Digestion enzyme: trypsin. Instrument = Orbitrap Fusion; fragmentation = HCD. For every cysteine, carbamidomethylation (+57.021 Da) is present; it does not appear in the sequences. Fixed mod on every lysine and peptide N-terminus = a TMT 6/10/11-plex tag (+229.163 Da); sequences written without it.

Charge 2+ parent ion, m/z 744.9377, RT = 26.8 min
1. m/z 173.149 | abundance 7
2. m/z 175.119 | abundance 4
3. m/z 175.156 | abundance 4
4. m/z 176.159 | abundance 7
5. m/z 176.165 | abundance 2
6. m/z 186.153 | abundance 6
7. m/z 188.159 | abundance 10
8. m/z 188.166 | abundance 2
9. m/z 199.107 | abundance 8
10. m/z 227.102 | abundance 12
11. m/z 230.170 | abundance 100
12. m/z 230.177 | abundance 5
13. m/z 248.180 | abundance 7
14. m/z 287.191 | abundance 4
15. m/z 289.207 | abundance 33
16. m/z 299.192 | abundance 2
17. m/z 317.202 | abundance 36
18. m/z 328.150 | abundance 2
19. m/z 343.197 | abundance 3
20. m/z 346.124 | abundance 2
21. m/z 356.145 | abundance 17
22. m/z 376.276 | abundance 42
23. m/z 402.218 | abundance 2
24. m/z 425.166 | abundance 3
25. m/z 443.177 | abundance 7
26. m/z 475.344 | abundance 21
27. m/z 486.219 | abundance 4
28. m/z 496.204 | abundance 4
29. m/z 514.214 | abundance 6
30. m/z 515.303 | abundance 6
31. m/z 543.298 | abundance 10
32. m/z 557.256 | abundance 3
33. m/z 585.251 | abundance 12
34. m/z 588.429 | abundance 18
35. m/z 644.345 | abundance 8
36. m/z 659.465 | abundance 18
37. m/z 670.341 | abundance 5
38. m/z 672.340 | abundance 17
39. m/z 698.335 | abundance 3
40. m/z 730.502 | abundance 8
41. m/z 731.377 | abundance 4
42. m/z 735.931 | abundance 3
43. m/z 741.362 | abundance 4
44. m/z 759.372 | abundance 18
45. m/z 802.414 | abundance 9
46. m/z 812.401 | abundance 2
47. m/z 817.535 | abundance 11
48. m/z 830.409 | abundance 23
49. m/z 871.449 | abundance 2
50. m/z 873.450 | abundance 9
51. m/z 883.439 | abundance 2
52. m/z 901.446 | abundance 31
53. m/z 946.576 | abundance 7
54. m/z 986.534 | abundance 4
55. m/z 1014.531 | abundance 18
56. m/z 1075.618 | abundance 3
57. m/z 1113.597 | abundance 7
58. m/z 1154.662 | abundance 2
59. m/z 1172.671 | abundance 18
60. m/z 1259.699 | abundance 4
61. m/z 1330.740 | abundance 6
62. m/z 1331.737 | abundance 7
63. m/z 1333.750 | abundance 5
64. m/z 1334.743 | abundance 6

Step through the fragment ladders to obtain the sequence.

Precursor: m/z 744.9377; charge: 2+; neutral mass: 1487.861 Da.

Stepping through the y ions from the C-terminus, beginning from water plus a proton (19.018):
y1 376.276: +357.258 = K(+229.16)
y2 475.344: +99.068 = V
y3 588.429: +113.085 = L/I
y4 659.465: +71.036 = A
y5 730.502: +71.037 = A
y6 817.535: +87.033 = S
y7 946.576: +129.041 = E
y8 1075.618: +129.042 = E
y9 1172.671: +97.053 = P
Subtracting the last y ion from MH+: 316.20 = S with the terminal +229.16

b series, reading in from the N-terminus, initial value a proton (1.007):
b1 317.202: +316.195 = S with the terminal +229.16
b3 543.298: +226.096 = a gap (could be E + P, in either order)
b4 672.340: +129.042 = E
b5 759.372: +87.032 = S
b6 830.409: +71.037 = A
b7 901.446: +71.037 = A
b8 1014.531: +113.085 = L/I
b9 1113.597: +99.066 = V
From the end of the b ladder to the whole peptide (MH+, less water): 357.26 = K(+229.16)

It matches SPEESAALVK, which is 1487.860 Da by calculation. These steps cannot tell L from I.

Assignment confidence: high, 99%
What each peak is:
199.107,PE-CO internal
227.102,PE internal
230.170,intact tag
289.207,a1
317.202,b1
343.197,SAAL internal
346.124,EES internal
356.145,PEE internal
376.276,y1
443.177,PEES internal
475.344,y2
514.214,PEESA internal
515.303,a3
543.298,b3
585.251,PEESAA internal
588.429,y3
644.345,a4
659.465,y4
672.340,b4
730.502,y5
731.377,a5
735.931,parent-H2O^2+
741.362,b5-H2O
759.372,b5
802.414,a6
812.401,b6-H2O
817.535,y6
830.409,b6
873.450,a7
883.439,b7-H2O
901.446,b7
946.576,y7
986.534,a8
1014.531,b8
1075.618,y8
1113.597,b9
1154.662,y9-H2O
1172.671,y9